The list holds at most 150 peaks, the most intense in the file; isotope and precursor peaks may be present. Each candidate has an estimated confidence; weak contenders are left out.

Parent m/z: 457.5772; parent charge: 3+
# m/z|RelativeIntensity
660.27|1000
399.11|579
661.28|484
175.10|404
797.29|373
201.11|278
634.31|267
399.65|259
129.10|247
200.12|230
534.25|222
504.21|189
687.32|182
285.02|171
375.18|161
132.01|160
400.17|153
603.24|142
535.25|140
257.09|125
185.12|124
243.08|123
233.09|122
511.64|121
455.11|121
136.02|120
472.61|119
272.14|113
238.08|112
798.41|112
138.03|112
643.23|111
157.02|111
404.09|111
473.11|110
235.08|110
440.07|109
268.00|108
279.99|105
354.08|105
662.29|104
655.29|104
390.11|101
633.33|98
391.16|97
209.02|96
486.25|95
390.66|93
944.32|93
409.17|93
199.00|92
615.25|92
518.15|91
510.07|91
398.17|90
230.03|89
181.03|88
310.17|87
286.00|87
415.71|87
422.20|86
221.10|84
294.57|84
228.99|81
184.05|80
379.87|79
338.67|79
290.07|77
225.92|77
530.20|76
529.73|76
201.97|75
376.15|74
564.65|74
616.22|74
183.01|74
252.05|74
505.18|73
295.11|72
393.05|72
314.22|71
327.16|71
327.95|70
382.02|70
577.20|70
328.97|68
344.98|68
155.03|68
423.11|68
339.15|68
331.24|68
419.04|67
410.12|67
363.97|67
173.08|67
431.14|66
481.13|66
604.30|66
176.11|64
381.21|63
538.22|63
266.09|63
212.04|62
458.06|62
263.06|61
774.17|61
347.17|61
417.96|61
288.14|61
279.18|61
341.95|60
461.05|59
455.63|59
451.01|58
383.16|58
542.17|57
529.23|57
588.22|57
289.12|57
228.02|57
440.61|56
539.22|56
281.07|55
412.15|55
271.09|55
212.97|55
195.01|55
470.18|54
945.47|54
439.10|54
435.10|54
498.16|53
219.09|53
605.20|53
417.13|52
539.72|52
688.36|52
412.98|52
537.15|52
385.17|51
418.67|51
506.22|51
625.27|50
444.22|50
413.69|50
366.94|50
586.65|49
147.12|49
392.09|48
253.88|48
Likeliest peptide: NQALFHGVESLR (secure, 99%)
Mods: none
Precursor mass error: -0.3 ppm
Share of listed intensity explained: 27%
Backbone bonds with an ion: 9 of 11
Precursor neutral mass: 1369.710 Da
Peak assignments:
660.27,y6
399.11,y7 2+
661.28,y6 isotope
175.10,y1
797.29,y7
504.21,y4
375.18,y3
603.24,y5
243.08,b2
472.61,y8 2+
798.41,y7 isotope
157.02,y1-H2O
486.25,y4-H2O
409.17,b4-H2O
505.18,y4 isotope
604.30,y5 isotope
288.14,y2

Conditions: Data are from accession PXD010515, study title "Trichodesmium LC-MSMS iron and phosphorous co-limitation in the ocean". In terms of species, the sample is from Trichodesmium erythraeum IMS101. Sample conditions: strain: IMS101. The proteins were cleaved with trypsin. The instrument used was Orbitrap Fusion. Fragment tolerance: 0.5 m/z.